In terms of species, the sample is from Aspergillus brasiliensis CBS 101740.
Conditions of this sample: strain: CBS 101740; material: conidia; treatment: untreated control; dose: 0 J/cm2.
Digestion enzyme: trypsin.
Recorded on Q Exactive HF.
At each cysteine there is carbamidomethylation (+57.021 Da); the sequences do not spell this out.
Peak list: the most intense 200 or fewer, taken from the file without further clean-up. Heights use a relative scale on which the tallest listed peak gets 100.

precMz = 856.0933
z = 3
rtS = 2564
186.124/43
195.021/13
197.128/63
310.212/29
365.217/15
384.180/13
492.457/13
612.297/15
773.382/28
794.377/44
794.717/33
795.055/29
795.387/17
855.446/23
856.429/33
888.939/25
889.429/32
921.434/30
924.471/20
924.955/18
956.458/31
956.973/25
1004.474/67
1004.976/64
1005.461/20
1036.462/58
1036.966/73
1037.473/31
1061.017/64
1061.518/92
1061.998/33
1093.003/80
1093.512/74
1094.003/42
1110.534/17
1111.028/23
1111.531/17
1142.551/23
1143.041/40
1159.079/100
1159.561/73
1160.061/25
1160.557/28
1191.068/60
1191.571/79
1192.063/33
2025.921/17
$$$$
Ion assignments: 956.458 (y16++) | 1036.462 (y17++) | 1093.003 (y18++) | 1142.551 (y19++) | 1191.068 (y20++) | 186.124 (b2) | 1004.474 (y17-CH4SO++) | 1061.017 (y18-CH4SO++) | 1159.079 (y20-CH4SO++) | 365.217 (b4-NH3) | 310.212 (internal PVI) | 1004.976 (y17-CH4SO++ M+1) | 1036.966 (y17++ M+1) | 1037.473 (y17++ M+2) | 1061.518 (y18-CH4SO++ M+1) | 1093.512 (y18++ M+1) | 1191.571 (y20++ M+1) | 1192.063 (y20++ M+2)
Sequences that fit:
* GKPVICATQM(ox)LESMTYNPRPTR, 30%
* GKPVICATQMLESM(ox)TYNPRPTR, 25%
Neutral mass: 2565.258 Da